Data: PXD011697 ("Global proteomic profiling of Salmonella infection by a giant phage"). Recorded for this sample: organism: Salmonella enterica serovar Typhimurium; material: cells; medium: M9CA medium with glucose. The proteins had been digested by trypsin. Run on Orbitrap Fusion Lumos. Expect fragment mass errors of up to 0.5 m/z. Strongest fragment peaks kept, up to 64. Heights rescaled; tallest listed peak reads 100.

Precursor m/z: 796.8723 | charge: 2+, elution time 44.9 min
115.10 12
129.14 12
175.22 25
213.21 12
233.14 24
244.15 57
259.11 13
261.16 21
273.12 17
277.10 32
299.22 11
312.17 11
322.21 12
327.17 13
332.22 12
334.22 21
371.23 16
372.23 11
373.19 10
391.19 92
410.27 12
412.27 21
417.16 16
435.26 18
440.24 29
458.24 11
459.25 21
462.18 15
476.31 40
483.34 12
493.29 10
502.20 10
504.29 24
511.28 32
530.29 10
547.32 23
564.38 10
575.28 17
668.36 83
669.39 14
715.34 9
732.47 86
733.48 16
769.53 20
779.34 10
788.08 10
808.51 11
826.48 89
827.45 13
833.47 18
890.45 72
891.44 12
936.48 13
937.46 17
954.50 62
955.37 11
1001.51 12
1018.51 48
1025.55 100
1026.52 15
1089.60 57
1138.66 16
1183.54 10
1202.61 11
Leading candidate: GGEM[Oxidation]IAQGTPAELM[Oxidation]R (prob. 0.65); alternatively GGEM[Oxidation]IAQGTPAEIM[Oxidation]R (prob. 0.35)
Precursor neutral mass: 1591.730 Da
Fragment matches for the first candidate:
391.19: b4
732.47: y6
890.45: y8
244.15: b3
1089.60: y10
1018.51: y9
476.31: a5
175.22: y1
504.29: b5
547.32: a6 or y4-NH3
435.26: y3
833.47: y7
575.28: b6
733.48: y6 iso1
322.21: y2
891.44: y8 iso1
1001.51: y9-NH3 or a11
115.10: b2
1202.61: y11
788.08: precursor-H2O++
564.38: y4